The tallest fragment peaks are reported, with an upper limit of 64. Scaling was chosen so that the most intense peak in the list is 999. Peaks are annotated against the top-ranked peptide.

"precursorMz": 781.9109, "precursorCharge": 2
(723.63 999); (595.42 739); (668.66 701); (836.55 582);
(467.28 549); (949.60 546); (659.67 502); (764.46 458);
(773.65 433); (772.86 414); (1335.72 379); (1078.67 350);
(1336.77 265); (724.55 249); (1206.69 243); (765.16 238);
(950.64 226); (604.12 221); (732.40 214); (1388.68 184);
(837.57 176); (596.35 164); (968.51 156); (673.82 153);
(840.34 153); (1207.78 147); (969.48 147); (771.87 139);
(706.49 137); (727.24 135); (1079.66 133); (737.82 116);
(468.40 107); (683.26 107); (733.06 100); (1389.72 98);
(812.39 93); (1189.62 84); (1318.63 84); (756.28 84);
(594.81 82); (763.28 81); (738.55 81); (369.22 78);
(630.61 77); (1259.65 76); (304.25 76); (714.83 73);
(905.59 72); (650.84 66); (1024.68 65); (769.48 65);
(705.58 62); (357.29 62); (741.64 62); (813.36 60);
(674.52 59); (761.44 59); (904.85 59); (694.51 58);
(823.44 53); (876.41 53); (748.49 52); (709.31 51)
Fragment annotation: {"y2+ +ER": 304.25, "y3+ +Y": 467.28, "y4+ +K": 595.42, "y6+ +LQ": 836.55, "y7+ +L": 949.60, "y8+ +E": 1078.67, "y9+ +Q": 1206.69, "y9++": 604.12, "y10+ +E": 1335.72, "y10++": 668.66, "y11++ +Q": 732.40, "b3+ +VQE": 357.29, "b8+": 968.51, "b10+ +KY": 1259.65, "b11+ +E": 1388.68, "y5-NH3+": 706.49, "y9-NH3+": 1189.62, "y10-NH3+": 1318.63, "b6-H2O+": 709.31, "b7-NH3+": 823.44, "y11-H2O++ or y5+": 723.63, "precursor-H2O++": 772.86, "y3+ iso1": 468.40, "y6+ iso1": 837.57, "y7+ iso1": 950.64, "y9+ iso1": 1207.78, "y10+ iso1": 1336.77, "b11+ iso1": 1389.72}
Best candidate: VQEQELLQKYER 99%
Modified residues: none
Formula: C68H111N19O23
Theoretical neutral mass: 1561.8100 Da
Precursor error: -1.8 ppm
Matched intensity: 63%
Bond coverage: 10 of 11
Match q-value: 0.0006
Precursor neutral mass: 1561.807 Da

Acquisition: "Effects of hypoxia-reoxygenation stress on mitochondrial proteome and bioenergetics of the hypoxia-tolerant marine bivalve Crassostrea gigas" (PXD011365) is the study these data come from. The sample under study is from Magallana gigas. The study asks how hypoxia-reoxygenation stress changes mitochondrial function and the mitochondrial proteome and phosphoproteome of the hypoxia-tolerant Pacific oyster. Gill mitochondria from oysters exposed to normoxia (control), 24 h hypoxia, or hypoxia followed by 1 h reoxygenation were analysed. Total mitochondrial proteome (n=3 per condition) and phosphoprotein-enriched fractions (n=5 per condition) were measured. The sample: material: gill mitochondria. Proteins were digested with trypsin. MS2 fragmentation method: CID. Fragments were measured at unit resolution, so match them within 0.5 m/z.